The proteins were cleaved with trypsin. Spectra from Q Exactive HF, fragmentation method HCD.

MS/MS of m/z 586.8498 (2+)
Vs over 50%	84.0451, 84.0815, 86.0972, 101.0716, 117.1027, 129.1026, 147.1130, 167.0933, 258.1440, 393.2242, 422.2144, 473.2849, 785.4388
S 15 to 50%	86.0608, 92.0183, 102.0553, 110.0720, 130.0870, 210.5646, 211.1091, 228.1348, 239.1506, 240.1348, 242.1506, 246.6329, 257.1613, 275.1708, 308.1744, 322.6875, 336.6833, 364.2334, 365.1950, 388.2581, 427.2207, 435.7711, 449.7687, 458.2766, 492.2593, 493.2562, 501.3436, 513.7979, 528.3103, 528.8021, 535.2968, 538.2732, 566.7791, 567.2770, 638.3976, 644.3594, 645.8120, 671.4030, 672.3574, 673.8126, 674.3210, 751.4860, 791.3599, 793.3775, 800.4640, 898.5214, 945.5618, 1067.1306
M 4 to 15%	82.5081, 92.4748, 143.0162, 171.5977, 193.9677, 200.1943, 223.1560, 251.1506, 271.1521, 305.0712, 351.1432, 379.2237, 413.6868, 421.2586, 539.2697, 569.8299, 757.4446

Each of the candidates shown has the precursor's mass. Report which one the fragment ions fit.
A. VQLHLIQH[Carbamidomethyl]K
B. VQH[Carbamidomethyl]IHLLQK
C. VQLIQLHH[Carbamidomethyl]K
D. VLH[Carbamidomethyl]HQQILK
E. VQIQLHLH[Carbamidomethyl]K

Which one? B, VQH[Carbamidomethyl]IHLLQK. b and y ions that find a matching peak: 5 for A, 18 for B, 5 for C, 5 for D and 5 for E.

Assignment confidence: highly likely
Labelled peaks: 84.05 = immonium Q-NH3; 84.08 = immonium K-NH3; 86.10 = immonium L/I; 101.07 = immonium Q; 110.07 = immonium H; 129.10 = y1-H2O; 130.09 = y1-NH3; 147.11 = y1; 211.11 = b2-NH3; 223.16 = int IH-CO; 228.13 = b2; 242.15 = int LQ; 251.15 = int IH; 257.16 = y2-H2O; 258.14 = y2-NH3; 275.17 = y2; 308.17 = int H[Carbamidomethyl]I; 336.68 = b5^2; 364.23 = int IHL; 388.26 = y3; 393.22 = b6^2; 422.21 = b3; 449.77 = b7^2; 473.28 = y7^2; 501.34 = y4; 513.80 = b8^2; 528.80 = y8-NH3^2; 535.30 = b4; 638.40 = y5; 644.36 = a5; 672.36 = b5; 751.49 = y6; 757.44 = a6; 785.44 = b6; 898.52 = b7; 945.56 = y7